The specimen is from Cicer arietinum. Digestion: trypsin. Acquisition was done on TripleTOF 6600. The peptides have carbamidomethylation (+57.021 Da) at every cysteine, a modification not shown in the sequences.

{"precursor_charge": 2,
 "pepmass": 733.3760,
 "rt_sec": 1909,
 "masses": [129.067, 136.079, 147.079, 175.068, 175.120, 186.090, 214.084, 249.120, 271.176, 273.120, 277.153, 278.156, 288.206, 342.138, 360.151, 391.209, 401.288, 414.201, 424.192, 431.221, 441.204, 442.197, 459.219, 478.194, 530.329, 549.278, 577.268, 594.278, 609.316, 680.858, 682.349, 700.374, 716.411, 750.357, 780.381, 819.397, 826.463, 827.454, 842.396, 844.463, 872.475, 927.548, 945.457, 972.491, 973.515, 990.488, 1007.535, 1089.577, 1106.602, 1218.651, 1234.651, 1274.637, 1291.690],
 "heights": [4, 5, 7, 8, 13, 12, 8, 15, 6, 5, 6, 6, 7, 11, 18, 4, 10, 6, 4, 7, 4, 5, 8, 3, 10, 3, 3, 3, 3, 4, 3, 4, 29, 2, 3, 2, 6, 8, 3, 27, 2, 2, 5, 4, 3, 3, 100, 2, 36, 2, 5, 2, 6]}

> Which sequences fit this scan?
- SSGQVYQWEILR (99%)

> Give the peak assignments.
175.120 -> y1 | 288.206 -> y2 | 401.288 -> y3 | 530.329 -> y4 | 716.411 -> y5 | 844.463 -> y6 | 1007.535 -> y7 | 1106.602 -> y8 | 1234.651 -> y9 | 1291.690 -> y10 | 175.068 -> b2 | 360.151 -> b4 | 459.219 -> b5 | 271.176 -> y2-NH3 | 826.463 -> y6-H2O | 827.454 -> y6-NH3 | 990.488 -> y7-NH3 | 1089.577 -> y8-NH3 | 609.316 -> y9-NH3²⁺ | 1274.637 -> y10-NH3 | 680.858 -> y11-H2O²⁺ | 214.084 -> b3-H2O | 342.138 -> b4-H2O | 441.204 -> b5-H2O | 442.197 -> b5-NH3 | 147.079 -> a2 | 186.090 -> int GQ | 273.120 -> int SGQ